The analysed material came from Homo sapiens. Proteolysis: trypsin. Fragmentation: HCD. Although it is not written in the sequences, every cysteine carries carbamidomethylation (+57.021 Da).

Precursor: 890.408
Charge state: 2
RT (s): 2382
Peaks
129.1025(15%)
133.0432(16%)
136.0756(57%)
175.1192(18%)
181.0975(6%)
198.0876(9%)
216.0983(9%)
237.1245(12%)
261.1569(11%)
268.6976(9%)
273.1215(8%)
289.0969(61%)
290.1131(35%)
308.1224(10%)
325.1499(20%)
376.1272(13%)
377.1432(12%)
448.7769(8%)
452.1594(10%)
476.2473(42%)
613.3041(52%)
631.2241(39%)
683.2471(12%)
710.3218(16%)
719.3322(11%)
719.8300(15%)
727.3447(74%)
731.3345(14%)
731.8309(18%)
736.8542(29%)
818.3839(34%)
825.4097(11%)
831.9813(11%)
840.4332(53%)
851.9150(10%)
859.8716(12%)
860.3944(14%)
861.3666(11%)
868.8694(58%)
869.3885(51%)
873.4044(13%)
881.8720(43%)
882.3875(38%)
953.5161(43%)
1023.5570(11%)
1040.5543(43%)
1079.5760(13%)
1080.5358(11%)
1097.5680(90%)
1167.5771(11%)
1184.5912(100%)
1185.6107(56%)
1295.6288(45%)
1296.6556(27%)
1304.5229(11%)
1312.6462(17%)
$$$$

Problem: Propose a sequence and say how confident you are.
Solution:
- (+43.01)-TYCQSGSLLNHNTNK [secure]

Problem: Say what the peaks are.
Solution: 261.1569 -> y2; 476.2473 -> y4; 613.3041 -> y5; 727.3447 -> y6; 840.4332 -> y7; 953.5161 -> y8; 1040.5543 -> y9; 1097.5680 -> y10; 1184.5912 -> y11; 1312.6462 -> y12; 736.8542 -> y13++; 818.3839 -> y14++; 308.1224 -> b2; 683.2471 -> b5; 129.1025 -> y1-H2O; 710.3218 -> y6-NH3; 1079.5760 -> y10-H2O; 1080.5358 -> y10-NH3; 1167.5771 -> y11-NH3; 1295.6288 -> y12-NH3; 290.1131 -> b2-H2O; 198.0876 -> int QS-H2O; 216.0983 -> int QS; 273.1215 -> int QSG; 289.0969 -> int CQ; 376.1272 -> int CQS; 452.1594 -> int YCQ; 133.0432 -> C(cam) immonium; 136.0756 -> Y immonium

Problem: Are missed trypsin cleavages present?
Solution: The peptide contains none.